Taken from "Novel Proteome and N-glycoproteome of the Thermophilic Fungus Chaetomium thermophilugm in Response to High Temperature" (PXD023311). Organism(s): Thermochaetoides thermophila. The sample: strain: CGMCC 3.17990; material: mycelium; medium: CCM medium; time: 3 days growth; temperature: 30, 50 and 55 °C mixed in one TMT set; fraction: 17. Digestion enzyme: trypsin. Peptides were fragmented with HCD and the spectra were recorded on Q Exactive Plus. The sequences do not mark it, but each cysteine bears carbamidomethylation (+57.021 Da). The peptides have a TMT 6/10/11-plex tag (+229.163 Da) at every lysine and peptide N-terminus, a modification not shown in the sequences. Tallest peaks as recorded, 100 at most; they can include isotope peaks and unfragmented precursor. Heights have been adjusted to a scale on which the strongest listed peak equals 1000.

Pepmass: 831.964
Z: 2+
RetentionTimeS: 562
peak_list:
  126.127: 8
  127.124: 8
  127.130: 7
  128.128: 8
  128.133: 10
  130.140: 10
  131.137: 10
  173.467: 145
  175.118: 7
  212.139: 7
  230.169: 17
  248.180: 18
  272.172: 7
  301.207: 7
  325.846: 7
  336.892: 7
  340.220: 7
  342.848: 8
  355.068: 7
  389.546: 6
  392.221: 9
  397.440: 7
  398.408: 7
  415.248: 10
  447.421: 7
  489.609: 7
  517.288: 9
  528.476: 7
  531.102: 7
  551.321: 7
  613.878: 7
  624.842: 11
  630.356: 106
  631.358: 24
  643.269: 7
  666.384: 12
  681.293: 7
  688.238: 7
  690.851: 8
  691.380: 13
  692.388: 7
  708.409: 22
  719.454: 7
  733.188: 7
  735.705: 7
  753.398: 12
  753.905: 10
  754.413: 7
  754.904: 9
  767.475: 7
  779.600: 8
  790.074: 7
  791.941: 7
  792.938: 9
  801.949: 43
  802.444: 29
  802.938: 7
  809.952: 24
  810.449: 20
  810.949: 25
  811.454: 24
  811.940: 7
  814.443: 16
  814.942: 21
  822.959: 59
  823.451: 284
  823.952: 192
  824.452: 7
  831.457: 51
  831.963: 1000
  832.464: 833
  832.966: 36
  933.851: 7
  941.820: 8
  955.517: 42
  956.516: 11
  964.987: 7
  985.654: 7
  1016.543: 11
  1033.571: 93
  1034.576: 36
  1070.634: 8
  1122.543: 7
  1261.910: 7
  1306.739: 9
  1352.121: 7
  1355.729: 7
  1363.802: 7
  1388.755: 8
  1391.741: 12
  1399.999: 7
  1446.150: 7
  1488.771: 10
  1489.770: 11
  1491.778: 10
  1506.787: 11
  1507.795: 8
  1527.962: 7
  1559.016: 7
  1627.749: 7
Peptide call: ANHRPIDLTSGPR [very likely, 95%]
PTMs: only the fixed ones; Bond coverage: 6 of 12; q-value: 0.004; Protein's organism: Chaetomium thermophilum; Order not shown by the fragments: H3-R4, P5-D7, L8-G11
Peak labels: y1 175.118, y2 272.172, y6 630.356, y9 955.517, y11(2+) 624.842, b1 301.207, b2 415.248, b4 708.409, b7 1033.571, b7(2+) 517.288, b11 1391.741, b4-NH3 691.380, b7-NH3 1016.543, precursor-H2O(2+) 822.959, precursor-NH3(2+) 823.451, precursor(2+) 831.963, cleaved tag 230.169, reporter 126.127, reporter 127.124, reporter 127.130, reporter 128.128, reporter 128.133, reporter 130.140, reporter 131.137, y6 isotope 631.358, b4-NH3 isotope 692.388, precursor-NH3(2+) isotope 823.952, precursor-NH3(2+) 2nd isotope 824.452, precursor(2+) isotope 832.464, precursor(2+) 2nd isotope 832.966, y9 isotope 956.516, b7 isotope 1034.576